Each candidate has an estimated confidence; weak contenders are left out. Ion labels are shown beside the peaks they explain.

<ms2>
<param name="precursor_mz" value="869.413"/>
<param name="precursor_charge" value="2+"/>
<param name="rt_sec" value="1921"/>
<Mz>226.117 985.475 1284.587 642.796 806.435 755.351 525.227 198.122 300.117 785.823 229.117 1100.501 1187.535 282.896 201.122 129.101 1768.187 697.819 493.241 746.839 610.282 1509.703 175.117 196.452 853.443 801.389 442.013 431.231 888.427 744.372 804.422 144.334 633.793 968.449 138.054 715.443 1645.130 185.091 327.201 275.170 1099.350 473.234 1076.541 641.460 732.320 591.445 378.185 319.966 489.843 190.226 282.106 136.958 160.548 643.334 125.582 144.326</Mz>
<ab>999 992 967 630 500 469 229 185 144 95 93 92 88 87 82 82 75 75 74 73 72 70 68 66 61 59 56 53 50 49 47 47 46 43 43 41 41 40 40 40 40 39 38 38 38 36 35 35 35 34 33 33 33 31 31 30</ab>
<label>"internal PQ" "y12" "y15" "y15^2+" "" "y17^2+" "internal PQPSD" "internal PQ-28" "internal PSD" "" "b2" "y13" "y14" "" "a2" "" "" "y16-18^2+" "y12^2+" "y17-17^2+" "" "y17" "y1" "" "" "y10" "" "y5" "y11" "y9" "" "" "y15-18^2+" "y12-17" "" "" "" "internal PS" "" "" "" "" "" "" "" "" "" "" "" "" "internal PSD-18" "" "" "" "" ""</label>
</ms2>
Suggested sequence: EVPQPSDPSGGANAAAGGR
Confidence: very strong, 99%
PTMs: none; Theoretical neutral mass: 1736.8078 Da; Bond coverage: 10 of 18; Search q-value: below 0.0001; Organism: Sparus aurata

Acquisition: Source species: Sparus aurata. Sample conditions: material: skin mucus; treatment: hypoxia. The protease used was trypsin. The mass spectrometer was Q Exactive.